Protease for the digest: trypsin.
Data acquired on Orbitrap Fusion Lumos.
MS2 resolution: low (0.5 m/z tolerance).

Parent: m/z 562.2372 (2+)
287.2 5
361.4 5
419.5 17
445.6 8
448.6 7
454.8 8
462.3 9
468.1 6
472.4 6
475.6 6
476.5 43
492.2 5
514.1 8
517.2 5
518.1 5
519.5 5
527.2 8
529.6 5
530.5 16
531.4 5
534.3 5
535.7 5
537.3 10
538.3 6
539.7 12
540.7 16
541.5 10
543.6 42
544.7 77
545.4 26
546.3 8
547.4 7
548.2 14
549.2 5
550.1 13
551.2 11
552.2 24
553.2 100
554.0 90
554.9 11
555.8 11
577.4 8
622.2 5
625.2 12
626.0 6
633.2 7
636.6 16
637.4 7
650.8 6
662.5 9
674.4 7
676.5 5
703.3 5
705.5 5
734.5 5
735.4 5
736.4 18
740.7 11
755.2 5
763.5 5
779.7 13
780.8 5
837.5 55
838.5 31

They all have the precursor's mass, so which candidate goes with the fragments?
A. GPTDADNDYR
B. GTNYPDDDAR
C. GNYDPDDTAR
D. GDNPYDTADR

Option D. Counting the matched b and y ions gives 0 for A, 3 for B, 6 for C and 11 for D.

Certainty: high, 95%
Matched peaks: y3 361.4 | y4 462.3 | y5 577.4 | y7 837.5 | y7^2 419.5 | y8^2 476.5 | b3 287.2 | precursor-H2O^2 553.2 | y7 13C 838.5